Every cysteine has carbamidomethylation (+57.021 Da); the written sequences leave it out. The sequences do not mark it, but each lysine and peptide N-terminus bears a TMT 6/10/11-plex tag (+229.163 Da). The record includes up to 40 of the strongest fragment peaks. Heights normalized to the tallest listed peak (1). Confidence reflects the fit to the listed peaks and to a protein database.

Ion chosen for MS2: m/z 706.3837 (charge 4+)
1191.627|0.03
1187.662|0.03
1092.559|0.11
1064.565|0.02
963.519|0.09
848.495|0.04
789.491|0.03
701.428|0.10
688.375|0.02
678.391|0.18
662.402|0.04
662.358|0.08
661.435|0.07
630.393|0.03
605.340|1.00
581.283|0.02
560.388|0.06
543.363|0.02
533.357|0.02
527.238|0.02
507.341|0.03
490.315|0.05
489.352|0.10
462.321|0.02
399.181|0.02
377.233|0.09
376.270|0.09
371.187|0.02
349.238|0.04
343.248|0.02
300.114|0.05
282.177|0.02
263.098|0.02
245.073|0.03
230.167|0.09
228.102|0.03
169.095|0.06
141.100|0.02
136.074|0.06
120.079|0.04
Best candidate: LLSSAFDEVYPALPSDVQTAIK (prob. 99%)
Chemical formula: C124[13C]8H210N26[15N]2O39
Precursor mass error: -16.4 ppm
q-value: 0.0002
Protein's organism: Mus musculus
Measured neutral mass: 2821.506 Da
Order not shown by the fragments: L2-S3, Y10-L13, P14-V17
Fragment assignments: 1092.559 = b8 | 701.428 = b5 | 489.352 = y2 | 230.167 = whole tag | 963.519 = b7 | 376.270 = y1 | 661.435 = y4 | 560.388 = y3 | 136.074 = Y immonium | 300.114 = int(PSD) | 120.079 = F immonium | 848.495 = b6 | 630.393 = b4 | 1191.627 = b9 | 789.491 = y5 | 1187.662 = y9 | 543.363 = b3 | 282.177 = int(PAL) | 399.181 = int(PSDV) | 1064.565 = a8 | 527.238 = int(PSDVQ) | 581.283 = int(PALPSD) | 343.248 = b1

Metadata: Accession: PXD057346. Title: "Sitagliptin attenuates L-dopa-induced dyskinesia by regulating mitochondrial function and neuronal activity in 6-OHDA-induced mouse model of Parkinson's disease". Organism of origin: Mus musculus. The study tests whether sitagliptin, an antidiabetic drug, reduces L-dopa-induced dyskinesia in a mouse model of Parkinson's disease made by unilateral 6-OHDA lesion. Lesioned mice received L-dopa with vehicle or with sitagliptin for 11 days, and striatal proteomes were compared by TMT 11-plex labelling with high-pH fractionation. Experimental condition: run type: fraction series; material: striatum; mixed conditions: vehicle + L-dopa and sitagliptin + L-dopa; fraction: fraction 11. Digestion was done with trypsin. The peptide ions were fragmented by HCD; the mass spectrometer was Orbitrap Exploris 240.